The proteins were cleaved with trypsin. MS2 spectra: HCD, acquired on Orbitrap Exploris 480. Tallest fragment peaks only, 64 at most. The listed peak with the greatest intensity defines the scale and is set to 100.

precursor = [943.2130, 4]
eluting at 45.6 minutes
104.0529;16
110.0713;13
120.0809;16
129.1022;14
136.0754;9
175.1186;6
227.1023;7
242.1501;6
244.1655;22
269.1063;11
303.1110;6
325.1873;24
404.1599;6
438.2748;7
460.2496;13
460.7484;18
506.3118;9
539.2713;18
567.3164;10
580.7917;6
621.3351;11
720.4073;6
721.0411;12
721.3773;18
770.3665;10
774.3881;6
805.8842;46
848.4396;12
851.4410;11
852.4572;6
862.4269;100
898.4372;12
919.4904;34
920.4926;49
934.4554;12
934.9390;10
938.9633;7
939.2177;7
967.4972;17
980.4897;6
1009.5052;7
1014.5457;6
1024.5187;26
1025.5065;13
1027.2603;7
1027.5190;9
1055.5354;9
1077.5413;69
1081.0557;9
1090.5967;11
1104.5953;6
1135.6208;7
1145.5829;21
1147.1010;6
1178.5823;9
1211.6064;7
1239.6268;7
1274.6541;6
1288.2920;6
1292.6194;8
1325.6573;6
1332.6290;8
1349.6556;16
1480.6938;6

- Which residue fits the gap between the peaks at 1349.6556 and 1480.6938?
  The interval measures 131.0382 and matches methionine (M), residue mass 131.0405.

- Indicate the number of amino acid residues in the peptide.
  It contains 34 residues.

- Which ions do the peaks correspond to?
  175.1186  y1 +R
506.3118  y4 +FAL
621.3351  y5 +D
720.4073  y6 +V
851.4410  y7 +M
980.4897  y8 +E
1077.5413  y9 +P
539.2713  y9++
1178.5823  y10 +T
1292.6194  y11 +N
1349.6556  y12 +G
1480.6938  y13 +M
1211.6064  y33+++
269.1063  b2 +HM
770.3665  b14++
805.8842  b15++ +A
862.4269  b16++ +L
967.4972  b18++ +PL
1024.5187  b19++ +N
1081.0557  b20++ +L
721.0411  b20+++
1145.5829  b21++ +E
1239.6268  b23++ +MG
898.4372  b25+++ +NT
580.7917  y10-H2O++
1332.6290  y12-NH3
938.9633  precursor-NH3++++
227.1023  PE internal
303.1110  MGN internal
325.1873  PLN internal
404.1599  MGNT internal
438.2748  LPLN internal
567.3164  PLNLE internal
104.0529  immonium M
110.0713  immonium H
120.0809  immonium F
721.3773  b20+++ iso1
939.2177  precursor-NH3++++ iso1

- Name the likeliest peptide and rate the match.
  1. HMQDADALSVRESVALPLNLEMGNTPEMVDFALR	0.99

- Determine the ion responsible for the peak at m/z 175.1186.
  Peak m/z 175.1186 -> y1: the last residue (R), charge 1+.

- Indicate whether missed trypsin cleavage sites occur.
  Yes; the enzyme missed 1, after R11.

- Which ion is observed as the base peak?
  At m/z 862.4269: b16++, corresponding to the first 16 residues (HMQDADALSVRESVAL), charge 2+.